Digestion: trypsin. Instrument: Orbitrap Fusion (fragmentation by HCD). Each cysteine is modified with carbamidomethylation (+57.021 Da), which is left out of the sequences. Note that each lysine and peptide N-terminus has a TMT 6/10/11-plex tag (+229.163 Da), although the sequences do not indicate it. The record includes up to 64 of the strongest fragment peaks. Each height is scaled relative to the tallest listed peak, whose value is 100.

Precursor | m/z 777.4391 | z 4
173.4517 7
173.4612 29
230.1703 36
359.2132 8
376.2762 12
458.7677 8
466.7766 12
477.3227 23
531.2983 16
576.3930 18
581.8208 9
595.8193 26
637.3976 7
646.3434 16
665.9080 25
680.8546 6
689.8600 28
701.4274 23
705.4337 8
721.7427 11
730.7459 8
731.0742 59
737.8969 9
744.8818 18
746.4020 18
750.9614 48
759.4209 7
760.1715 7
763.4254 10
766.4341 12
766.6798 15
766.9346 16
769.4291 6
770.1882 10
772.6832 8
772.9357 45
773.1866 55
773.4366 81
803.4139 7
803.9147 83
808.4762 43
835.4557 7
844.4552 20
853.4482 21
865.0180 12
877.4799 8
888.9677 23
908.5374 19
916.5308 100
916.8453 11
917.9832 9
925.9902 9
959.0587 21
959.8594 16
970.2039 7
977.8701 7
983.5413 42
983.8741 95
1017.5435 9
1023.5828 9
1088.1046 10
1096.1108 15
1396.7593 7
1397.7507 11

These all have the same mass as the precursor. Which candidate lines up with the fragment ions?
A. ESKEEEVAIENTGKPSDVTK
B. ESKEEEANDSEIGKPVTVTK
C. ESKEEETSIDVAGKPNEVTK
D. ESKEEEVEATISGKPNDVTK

The answer is C, ESKEEETSIDVAGKPNEVTK.

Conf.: confident, 99%
Fragment ions:
y6 916.53
b10++ 803.91
prec-NH3++++ M+1 773.44
b14+++ 731.07
prec-NH3++++ 773.19
y10++ 750.96
prec-H2O++++ 772.94
y11++ 808.48
cleaved tag 230.17
b8++ 689.86
b6++ 595.82
y8++ 665.91
b12++ 888.97
y2 477.32
y9++ 701.43
y14++ 959.06
b11++ 853.45
b17+++ 844.46
y13++ 908.54
y3 576.39
b9++ 746.40
b5++ 531.30
b7++ 646.34
b14++ 1096.11
y1 376.28
b4++ 466.78
y12++ 865.02
y19+++ 916.85
b15+++ 763.43
y16++ 1088.10
y15++ 1023.58
y4 705.43
b1 359.21
b18+++ 877.48
y6++ 458.77
y7++ 637.40
b8-H2O++ 680.85